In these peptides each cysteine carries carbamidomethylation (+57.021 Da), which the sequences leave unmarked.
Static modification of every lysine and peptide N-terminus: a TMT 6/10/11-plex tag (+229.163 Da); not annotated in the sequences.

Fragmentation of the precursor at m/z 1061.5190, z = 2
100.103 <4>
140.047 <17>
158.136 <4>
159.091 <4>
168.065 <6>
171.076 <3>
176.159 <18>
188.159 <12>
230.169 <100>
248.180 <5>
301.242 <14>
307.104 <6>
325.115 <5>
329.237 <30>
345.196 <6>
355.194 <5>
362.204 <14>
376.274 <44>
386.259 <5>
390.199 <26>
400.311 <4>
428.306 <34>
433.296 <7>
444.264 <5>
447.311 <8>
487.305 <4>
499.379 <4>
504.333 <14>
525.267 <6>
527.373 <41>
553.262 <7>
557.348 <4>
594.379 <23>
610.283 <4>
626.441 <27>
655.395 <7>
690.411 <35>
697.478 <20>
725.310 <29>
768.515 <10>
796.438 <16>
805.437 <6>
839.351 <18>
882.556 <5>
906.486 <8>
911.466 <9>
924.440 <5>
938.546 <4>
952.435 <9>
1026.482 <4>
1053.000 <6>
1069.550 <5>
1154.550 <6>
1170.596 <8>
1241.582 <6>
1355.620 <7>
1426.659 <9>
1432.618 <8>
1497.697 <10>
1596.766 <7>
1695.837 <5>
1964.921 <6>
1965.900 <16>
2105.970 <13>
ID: CYGDNITYTDWQK
P(correct): 99%
Mass error: -0.4 ppm
Explained intensity: 44%
Backbone bonds with an ion: 12 of 12
Protein: Creatinase (NEMVEDRAFT_v1g166808, A7S5W0)
Species: Nematostella vectensis
Precursor neutral mass: 2121.023 Da
Annotated peaks:
100.103 <4> ?
140.047 <17> ?
158.136 <4> ?
159.091 <4> W immonium
168.065 <6> ?
171.076 <3> ?
176.159 <18> ?
188.159 <12> ?
230.169 <100> cleaved tag
248.180 <5> ?
301.242 <14> ?
307.104 <6> ?
325.115 <5> ?
329.237 <30> ?
345.196 <6> ?
355.194 <5> ?
362.204 <14> a1
376.274 <44> y1
386.259 <5> ?
390.199 <26> b1
400.311 <4> ?
428.306 <34> ?
433.296 <7> ?
444.264 <5> ?
447.311 <8> ?
487.305 <4> y2-NH3
499.379 <4> ?
504.333 <14> y2
525.267 <6> a2
527.373 <41> ?
553.262 <7> b2
557.348 <4> ?
594.379 <23> ?
610.283 <4> b3
626.441 <27> ?
655.395 <7> ?
690.411 <35> y3
697.478 <20> ?
725.310 <29> b4
768.515 <10> ?
796.438 <16> ?
805.437 <6> y4
839.351 <18> b5
882.556 <5> ?
906.486 <8> y5
911.466 <9> ?
924.440 <5> a6
938.546 <4> ?
952.435 <9> b6
1026.482 <4> ?
1053.000 <6> parent-NH3^2
1069.550 <5> y6
1154.550 <6> ?
1170.596 <8> y7
1241.582 <6> ?
1355.620 <7> ?
1426.659 <9> ?
1432.618 <8> b10
1497.697 <10> ?
1596.766 <7> ?
1695.837 <5> ?
1964.921 <6> ?
1965.900 <16> ?
2105.970 <13> ?

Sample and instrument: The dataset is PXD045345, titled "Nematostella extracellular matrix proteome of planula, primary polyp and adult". This sample is of Nematostella vectensis origin. Recorded for this sample: material: decellularized mesoglea (extracellular matrix). The proteins were cleaved with trypsin. Analysis was carried out on Q Exactive.